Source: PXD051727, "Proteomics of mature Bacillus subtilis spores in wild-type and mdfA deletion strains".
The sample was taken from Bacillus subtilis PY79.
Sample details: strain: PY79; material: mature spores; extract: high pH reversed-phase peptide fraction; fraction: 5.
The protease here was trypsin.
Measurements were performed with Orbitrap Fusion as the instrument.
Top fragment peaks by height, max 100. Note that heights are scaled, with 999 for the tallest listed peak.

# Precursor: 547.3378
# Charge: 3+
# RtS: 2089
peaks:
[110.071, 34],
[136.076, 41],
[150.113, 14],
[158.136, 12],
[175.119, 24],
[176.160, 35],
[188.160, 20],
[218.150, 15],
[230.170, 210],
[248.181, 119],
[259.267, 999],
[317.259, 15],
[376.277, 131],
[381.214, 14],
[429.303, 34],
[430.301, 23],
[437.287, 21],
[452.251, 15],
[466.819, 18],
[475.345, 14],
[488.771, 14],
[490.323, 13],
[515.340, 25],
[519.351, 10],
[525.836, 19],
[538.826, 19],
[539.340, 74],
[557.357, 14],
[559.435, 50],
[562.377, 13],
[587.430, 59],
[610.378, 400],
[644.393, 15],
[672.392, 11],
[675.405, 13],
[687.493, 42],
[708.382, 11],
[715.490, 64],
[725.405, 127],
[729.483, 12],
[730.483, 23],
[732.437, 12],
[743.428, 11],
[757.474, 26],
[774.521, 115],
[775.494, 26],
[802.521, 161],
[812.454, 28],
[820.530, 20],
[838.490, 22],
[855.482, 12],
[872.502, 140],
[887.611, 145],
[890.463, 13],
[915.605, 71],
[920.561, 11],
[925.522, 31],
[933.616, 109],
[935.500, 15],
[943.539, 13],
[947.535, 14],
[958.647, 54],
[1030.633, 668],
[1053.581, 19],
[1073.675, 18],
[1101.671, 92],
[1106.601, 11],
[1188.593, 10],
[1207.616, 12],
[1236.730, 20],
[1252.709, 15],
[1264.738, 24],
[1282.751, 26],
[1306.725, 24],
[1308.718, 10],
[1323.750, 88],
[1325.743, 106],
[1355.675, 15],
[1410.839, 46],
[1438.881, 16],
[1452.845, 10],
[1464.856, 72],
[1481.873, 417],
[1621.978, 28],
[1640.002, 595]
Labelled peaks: 376.277 -> y1 +K[+229.1629] | 539.340 -> y2 +Y | 610.378 -> y3 +A | 725.405 -> y4 +N[+0.9840] | 838.490 -> y5 +L | 925.522 -> y6 +S | 1053.581 -> y7 +Q | 587.430 -> b1 +[+229.1629]-K[+229.1629] | 715.490 -> b2 +Q | 802.521 -> b3 +S | 915.605 -> b4 +L | 1030.633 -> b5 +N[+0.9840] | 1101.671 -> b6 +A | 1264.738 -> b7 +Y | 708.382 -> y4-NH3 | 559.435 -> a1 | 687.493 -> a2 | 774.521 -> a3 | 887.611 -> a4 | 1073.675 -> a6 | 1236.730 -> a7 | 1640.002 -> p | 136.076 -> Imm-Y | 230.170 -> cleaved tag
Interpretation: [+229.1629]-K[+229.1629]QSLN[+0.9840]AYK[+229.1629] - 0.99
Chemical formula: C66[13C]12H129N14[15N]3O20 | Calculated monoisotopic mass: 1638.9913 Da | Mass error: +0.1 ppm | Protein: N-acetyl-alpha-D-glucosaminyl L-malate deacetylase 1 (bshB1, P42981) | Protein's organism: Bacillus subtilis | Observed mass: 1638.992 Da | Order not fixed by the main ion series: none